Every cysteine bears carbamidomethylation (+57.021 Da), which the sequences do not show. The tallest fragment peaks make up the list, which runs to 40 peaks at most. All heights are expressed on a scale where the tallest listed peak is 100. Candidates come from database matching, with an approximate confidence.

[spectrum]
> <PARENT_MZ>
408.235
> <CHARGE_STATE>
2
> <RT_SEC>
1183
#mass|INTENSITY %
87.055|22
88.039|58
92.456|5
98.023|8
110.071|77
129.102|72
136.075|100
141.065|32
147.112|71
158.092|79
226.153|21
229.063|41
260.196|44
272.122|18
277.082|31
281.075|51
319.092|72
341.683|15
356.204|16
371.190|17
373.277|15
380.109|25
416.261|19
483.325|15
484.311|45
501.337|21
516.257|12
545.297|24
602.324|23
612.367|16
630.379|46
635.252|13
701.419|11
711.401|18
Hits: {"NAEQLLK": "very strong"}
Modifications: none; Elemental formula: C35H62N10O12; Calculated monoisotopic mass: 814.4549 Da; Matched intensity: 41%; Backbone bonds with an ion: 6 of 6
Fragment annotation: 147.112 (y1+); 260.196 (y2+); 373.277 (y3+); 501.337 (y4+); 630.379 (y5+); 701.419 (y6+); 129.102 (y1-H2O+); 483.325 (y4-H2O+); 484.311 (y4-NH3+); 612.367 (y5-H2O+); 87.055 (a1+); 158.092 (a2+); 371.190 (int(EQL))

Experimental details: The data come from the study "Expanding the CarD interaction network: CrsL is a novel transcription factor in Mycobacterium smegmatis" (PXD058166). Sample origin: Mycolicibacterium smegmatis. Proteins were proteolysed with trypsin. Instrument used: Orbitrap Fusion Lumos. Fragmentation used: HCD.